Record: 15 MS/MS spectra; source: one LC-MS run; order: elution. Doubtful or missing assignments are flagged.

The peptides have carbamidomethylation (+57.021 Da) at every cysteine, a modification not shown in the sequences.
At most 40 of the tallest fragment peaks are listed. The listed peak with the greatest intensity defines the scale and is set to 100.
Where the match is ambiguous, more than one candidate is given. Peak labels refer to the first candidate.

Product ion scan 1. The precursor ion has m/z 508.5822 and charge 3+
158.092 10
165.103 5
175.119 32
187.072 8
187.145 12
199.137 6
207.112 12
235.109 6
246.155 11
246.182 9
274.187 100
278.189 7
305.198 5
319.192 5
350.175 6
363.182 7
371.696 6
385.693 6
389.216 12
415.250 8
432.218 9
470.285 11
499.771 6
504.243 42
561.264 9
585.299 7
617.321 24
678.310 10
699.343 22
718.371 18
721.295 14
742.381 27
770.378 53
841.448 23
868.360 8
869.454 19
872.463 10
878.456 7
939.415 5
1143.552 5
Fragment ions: 158.09: y1-NH3, 175.12: y1, 187.07: internal GE, 207.11: a2, 235.11: b2, 274.19: y2, 389.22: y3, 504.24: y4, 617.32: y5, 678.31: b6, 718.37: y6
Sequences that fit: {"YAKGEEQTIDDVR": "99%"}
Molecular formula: C64H102N18O25
Precursor mass error: -1.0 ppm
Bonds covered: 8 of 12
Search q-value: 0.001
Protein match: Vitamin B12-dependent ribonucleotide reductase (nrdJ, Q1LLG7)
Residues the ladder does not order: Y1-A2, K3-E6

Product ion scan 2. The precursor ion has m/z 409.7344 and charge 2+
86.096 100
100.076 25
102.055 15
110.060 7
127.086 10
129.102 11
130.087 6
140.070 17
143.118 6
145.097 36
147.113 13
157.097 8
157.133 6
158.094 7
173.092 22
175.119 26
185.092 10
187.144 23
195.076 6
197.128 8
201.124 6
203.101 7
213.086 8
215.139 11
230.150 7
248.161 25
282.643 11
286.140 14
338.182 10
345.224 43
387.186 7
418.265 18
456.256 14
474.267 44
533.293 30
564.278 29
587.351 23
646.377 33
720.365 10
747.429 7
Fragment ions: 86.10: Imm-L/I, 129.10: y1-H2O, 130.09: y1-NH3, 145.10: a2, 147.11: y1, 173.09: b2, 187.14: internal TL-CO, 197.13: internal TL-H2O, 201.12: y4-NH3 2+, 215.14: internal TL, 230.15: y2-H2O, 248.16: y2, 286.14: internal LDG, 387.19: internal TLDG, 418.27: y4, 533.29: y5, 646.38: y6, 747.43: y7
Sequences that fit: {"ATLDGLTK": "98%"}
Molecular formula: C35H63N9O13
Precursor mass error: -0.3 ppm
Bonds covered: 6 of 7
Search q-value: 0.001
Protein match: Small ribosomal subunit protein uS5 (rpsE, Q1LI54)
Residues the ladder does not order: G5-L6

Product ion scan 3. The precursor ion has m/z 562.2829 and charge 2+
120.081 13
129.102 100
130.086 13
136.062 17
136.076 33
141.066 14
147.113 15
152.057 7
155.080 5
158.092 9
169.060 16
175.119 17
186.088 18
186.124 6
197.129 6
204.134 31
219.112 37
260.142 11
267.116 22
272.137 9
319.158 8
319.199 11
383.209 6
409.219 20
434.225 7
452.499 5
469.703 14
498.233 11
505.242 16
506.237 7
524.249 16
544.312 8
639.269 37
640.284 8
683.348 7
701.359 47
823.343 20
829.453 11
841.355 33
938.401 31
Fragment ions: no ion series assigned
Sequences that fit: no peptide assigned

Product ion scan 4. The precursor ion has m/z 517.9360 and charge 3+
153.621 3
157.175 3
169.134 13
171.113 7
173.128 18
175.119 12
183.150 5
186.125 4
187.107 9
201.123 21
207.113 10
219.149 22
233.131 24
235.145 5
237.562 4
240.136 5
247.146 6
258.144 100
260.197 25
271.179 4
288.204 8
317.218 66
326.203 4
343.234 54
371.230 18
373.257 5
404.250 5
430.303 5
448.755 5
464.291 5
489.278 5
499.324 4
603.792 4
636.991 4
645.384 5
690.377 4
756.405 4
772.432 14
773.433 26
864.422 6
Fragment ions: no ion series assigned
Sequences that fit: not identified

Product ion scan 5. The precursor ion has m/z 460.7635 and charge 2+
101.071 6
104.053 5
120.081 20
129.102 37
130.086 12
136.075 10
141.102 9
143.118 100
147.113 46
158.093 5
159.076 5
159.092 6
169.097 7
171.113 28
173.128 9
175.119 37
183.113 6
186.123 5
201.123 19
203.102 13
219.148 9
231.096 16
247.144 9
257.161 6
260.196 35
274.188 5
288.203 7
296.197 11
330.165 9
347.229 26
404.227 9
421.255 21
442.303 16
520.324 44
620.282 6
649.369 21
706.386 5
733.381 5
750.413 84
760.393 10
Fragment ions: 120.08: Imm-F, 143.12: a2, 158.09: y1-NH3, 171.11: b2, 173.13: internal VT-CO, 175.12: y1, 183.11: internal VT-H2O, 201.12: internal VT, 203.10: internal TE-CO, 219.15: internal VF-CO, 231.10: internal TE, 247.14: internal VF, 257.16: y2-NH3, 274.19: y2, 330.17: internal VTE, 404.23: y3-NH3, 421.26: y3, 520.32: y4, 649.37: y5, 733.38: y6-NH3, 750.41: y6
Sequences that fit: {"AVTEVFVR": "99%"}
Molecular formula: C42H69N11O12
Precursor mass error: -0.3 ppm
Bonds covered: 6 of 7
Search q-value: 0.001
Protein match: Valine--tRNA ligase (valS, Q1LK19)
Residues the ladder does not order: A1-V2

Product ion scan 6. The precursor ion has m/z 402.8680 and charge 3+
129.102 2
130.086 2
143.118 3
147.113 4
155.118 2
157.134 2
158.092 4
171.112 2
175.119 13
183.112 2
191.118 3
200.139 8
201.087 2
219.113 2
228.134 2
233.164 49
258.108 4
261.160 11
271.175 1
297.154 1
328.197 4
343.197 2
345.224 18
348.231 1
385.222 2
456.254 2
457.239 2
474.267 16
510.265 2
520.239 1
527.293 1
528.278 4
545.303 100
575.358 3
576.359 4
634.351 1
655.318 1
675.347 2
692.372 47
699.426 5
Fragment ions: 157.13: a2, 158.09: y1-NH3, 175.12: y1, 655.32: y5
Sequences that fit: {"AITEHFGEFR": "35%", "something unlisted": "65%"}

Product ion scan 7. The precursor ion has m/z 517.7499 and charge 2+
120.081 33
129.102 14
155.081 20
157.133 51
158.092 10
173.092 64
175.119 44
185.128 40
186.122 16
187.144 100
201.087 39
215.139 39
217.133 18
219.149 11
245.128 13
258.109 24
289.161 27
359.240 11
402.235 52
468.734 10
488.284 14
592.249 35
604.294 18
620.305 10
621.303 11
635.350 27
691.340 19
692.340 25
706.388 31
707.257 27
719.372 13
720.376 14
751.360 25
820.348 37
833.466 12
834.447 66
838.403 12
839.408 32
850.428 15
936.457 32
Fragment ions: 158.09: y1-NH3, 175.12: y1, 187.14: a2, 215.14: b2, 289.16: y2, 592.25: y5
Sequences that fit: {"TLLDMGDNR": "75%", "something unlisted": "25%"}
Looks chimeric with: AEGAAFEALR (2+), giving 201.09: b2, 258.11: b3, 359.24: y3, 488.28: y4, 635.35: y5, 706.39: y6, 834.45: y8

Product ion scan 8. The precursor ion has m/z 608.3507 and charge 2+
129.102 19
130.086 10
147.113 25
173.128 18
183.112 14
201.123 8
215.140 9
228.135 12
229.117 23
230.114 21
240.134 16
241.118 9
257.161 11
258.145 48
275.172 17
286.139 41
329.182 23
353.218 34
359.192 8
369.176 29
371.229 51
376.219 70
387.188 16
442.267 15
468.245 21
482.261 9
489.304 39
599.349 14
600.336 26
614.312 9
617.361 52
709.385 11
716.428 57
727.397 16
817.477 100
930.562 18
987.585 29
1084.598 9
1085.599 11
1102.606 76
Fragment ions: no ion series assigned
Sequences that fit: none found

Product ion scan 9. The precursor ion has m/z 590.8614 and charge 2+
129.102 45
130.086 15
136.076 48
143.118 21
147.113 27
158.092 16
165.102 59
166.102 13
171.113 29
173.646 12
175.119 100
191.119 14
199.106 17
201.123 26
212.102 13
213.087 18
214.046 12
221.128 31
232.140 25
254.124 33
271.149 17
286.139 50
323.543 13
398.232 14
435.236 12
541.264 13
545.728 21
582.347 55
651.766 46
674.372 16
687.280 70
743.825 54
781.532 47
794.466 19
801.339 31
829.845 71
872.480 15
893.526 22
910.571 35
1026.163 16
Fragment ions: 158.09: y1-NH3, 175.12: y1, 254.12: b2-NH3, 271.15: b2, 582.35: parent-NH3 2+, 781.53: y7, 794.47: b7, 893.53: b8, 910.57: y8
Sequences that fit: {"NREPILAVLR": "90%"}
Molecular formula: C52H93N17O14
Precursor mass error: -0.5 ppm
Bonds covered: 5 of 9
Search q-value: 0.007
Protein match: DUF938 domain-containing protein (Rmet_3827, Q1LGM9)
Residues the ladder does not order: N1-R2, P4-A7

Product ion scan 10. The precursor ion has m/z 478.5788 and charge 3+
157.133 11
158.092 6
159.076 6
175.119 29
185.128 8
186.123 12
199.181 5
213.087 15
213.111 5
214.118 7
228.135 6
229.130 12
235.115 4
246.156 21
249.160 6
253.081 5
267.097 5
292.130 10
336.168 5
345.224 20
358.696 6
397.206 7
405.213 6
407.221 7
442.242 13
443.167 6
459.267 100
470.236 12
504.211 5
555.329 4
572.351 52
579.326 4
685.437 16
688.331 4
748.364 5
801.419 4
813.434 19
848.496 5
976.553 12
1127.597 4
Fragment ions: 158.09: y1-NH3, 159.08: b2, 175.12: y1, 358.70: y5 2+, 407.22: y6 2+, 579.33: y4, 813.43: y6
Sequences that fit: {"TGSDFLPHYLQR": "85%", "something unlisted": "15%"}
Molecular formula: C65H96N18O19
Precursor mass error: +3.2 ppm
Bonds covered: 5 of 11
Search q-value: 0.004
Protein match: 3'-5' exonuclease (Rmet_2114, Q1LLI3)
Residues the ladder does not order: T1-G2, S3-L6, Y9-Q11

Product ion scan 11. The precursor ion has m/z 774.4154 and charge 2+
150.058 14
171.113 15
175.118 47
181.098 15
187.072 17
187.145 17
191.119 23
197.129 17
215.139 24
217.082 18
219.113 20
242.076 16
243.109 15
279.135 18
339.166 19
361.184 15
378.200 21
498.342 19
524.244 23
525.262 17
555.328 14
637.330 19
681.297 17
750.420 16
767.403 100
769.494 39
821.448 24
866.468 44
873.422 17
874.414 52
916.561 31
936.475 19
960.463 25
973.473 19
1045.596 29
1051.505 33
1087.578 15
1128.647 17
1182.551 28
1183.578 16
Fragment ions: 175.12: y1, 243.11: b2, 339.17: b3-NH3, 498.34: y4, 769.49: y7, 916.56: y8, 1045.60: y9, 1128.65: y10-CH4SO
Sequences that fit: {"QNLM[+15.9949]EFGLTPILR": "90%"}
Molecular formula: C69H114N18O20S
Precursor mass error: -1.0 ppm
Bonds covered: 6 of 12
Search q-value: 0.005
Protein match: Lipid A deacylase (Rmet_0203, Q1LRY7)
Residues the ladder does not order: Q1-N2, L3-M4, G7-T9, P10-L12

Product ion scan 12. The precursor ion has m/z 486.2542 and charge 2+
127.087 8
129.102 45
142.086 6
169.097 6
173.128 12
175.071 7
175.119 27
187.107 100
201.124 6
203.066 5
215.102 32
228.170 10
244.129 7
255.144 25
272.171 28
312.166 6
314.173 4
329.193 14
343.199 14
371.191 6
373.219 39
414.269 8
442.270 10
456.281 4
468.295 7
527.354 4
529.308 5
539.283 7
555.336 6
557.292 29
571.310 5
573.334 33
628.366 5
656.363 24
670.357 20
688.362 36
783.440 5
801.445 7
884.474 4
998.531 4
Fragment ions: no ion series assigned
Sequences that fit: unidentified
Some peaks fit a peptide that may have been co-isolated: DVVKDVLDSLTPR (3+), giving 175.12: y1, 215.10: b2, 272.17: y2, 314.17: b3, 373.22: y3, 557.29: b5, 573.33: y5, 656.36: b6, 688.36: y6, 801.45: y7, 884.47: b8

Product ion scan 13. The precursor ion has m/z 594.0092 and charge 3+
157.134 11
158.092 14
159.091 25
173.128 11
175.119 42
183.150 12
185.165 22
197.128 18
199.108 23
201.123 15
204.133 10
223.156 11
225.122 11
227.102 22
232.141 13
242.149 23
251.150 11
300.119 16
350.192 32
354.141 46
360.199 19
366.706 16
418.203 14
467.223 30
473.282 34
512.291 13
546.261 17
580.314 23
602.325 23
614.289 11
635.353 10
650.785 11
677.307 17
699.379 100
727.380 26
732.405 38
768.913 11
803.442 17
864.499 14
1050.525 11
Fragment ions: 158.09: y1-NH3, 175.12: y1, 366.71: y6 2+, 635.35: y5, 732.41: y6, 803.44: y7, 864.50: b8
Sequences that fit: {"FAKLGYLAIAPELFAR": "90%"}
Molecular formula: C87H134N20O20
Precursor mass error: -1.4 ppm
Bonds covered: 5 of 15
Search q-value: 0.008
Protein match: Carboxymethylenebutenolidase (Dienelactone hydrolase) (Rmet_2622, Q1LK27)
Residues the ladder does not order: F1-A8, E12-A15

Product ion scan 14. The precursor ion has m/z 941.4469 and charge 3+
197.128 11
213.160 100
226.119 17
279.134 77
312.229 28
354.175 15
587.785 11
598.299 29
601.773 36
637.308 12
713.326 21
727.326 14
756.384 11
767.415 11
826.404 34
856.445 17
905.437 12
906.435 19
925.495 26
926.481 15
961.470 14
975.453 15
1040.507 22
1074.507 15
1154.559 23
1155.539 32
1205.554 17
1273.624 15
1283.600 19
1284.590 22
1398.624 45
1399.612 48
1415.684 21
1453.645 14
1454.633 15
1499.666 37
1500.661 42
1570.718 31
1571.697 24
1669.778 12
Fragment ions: no ion series assigned
Sequences that fit: unassigned

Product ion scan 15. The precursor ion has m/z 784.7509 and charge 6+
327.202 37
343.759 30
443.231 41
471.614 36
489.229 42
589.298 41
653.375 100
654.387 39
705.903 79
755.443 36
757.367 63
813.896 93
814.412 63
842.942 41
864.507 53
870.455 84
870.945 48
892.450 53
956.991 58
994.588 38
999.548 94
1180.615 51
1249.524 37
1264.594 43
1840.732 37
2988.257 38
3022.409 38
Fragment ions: 327.20: internal NVL, 705.90: y12 2+, 755.44: y13 2+, 757.37: b12 2+, 813.90: b13 2+, 864.51: y7, 870.46: b14 2+, 999.55: y17 2+
Sequences that fit: {"LHYVYPYPHVDEIIPLMNQGNVLPYLDVPLQHAHPDVLKR": "60%", "something unlisted": "40%"}

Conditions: Source species: Cupriavidus metallidurans CH34. For digestion, trypsin was used. Instrument: Orbitrap Exploris 480; fragmentation: HCD.